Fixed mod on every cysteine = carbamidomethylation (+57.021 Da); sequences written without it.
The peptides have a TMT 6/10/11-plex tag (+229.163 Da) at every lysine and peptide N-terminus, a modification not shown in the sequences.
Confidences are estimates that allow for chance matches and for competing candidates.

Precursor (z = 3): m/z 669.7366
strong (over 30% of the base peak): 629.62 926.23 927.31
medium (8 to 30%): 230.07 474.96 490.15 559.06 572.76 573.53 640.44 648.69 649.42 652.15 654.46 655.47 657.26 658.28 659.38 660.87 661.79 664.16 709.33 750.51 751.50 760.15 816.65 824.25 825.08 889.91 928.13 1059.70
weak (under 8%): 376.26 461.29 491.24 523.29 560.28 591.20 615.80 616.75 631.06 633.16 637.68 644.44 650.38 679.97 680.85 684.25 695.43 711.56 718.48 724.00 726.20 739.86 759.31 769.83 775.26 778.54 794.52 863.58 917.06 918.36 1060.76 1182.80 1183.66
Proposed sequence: METKPVITCLK, probability 99%
Intensity explained: 27%; Bonds covered: 10 of 10; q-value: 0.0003; Organism: Homo sapiens; Residues the ladder does not order: none
Annotation:
376.26  y1
474.96  b4^2+
490.15  b2
523.29  b5^2+
572.76  b6^2+
591.20  b3
629.62  b7^2+
649.42  y3
679.97  b8^2+
709.33  y8^2+
750.51  y4
760.15  b9^2+
816.65  b10^2+
824.25  y10^2+
863.58  y5
1059.70  y7
1060.76  y7 13C

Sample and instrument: The sample was prepared from Homo sapiens. Protease for the digest: trypsin. For these measurements the instrument was Orbitrap Fusion and fragmentation was done by CID. Fragment tolerance: 0.5 m/z.